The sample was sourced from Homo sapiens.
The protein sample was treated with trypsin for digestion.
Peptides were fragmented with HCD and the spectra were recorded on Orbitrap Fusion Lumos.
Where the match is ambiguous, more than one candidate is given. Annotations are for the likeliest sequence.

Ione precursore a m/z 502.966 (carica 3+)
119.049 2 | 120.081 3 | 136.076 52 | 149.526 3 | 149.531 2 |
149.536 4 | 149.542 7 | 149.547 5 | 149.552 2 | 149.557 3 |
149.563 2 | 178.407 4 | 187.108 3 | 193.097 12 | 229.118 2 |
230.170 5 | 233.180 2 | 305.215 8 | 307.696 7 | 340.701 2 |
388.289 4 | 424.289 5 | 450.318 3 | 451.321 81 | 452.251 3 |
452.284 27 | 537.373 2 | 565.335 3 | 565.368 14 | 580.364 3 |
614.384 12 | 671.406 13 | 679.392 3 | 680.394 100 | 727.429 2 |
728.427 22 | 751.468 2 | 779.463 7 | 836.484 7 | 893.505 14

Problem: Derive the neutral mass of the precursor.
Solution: First m/z − 1.00728, then × 3: 1505.876 Da.

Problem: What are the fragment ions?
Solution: 451.321 y1 | 614.384 y2 | 307.696 y2²⁺ | 671.406 y3 | 728.427 y4 | 452.284 b1 | 565.368 b2 | 680.394 b3 | 779.463 b4 | 836.484 b5 | 893.505 b6 | 424.289 a1 | 537.373 a2 | 751.468 a4 | 229.118 int ID | 120.081 imm(F) | 136.076 imm(Y) | 305.215 cleaved tag

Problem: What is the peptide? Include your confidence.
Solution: [TMTpro]-FIDVGGYK[TMTpro] (prob. 0.99)

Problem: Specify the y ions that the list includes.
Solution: y1, y2, y3 and y4.

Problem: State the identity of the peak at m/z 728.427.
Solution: m/z 728.427 is assigned as y4, that is, the last 4 residues (GGYK), charge 1+.

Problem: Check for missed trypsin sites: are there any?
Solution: No.

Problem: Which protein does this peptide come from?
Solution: Serine/threonine-protein phosphatase 1 regulatory subunit 10 (PPP1R10, Q96QC0), residues 66 to 73.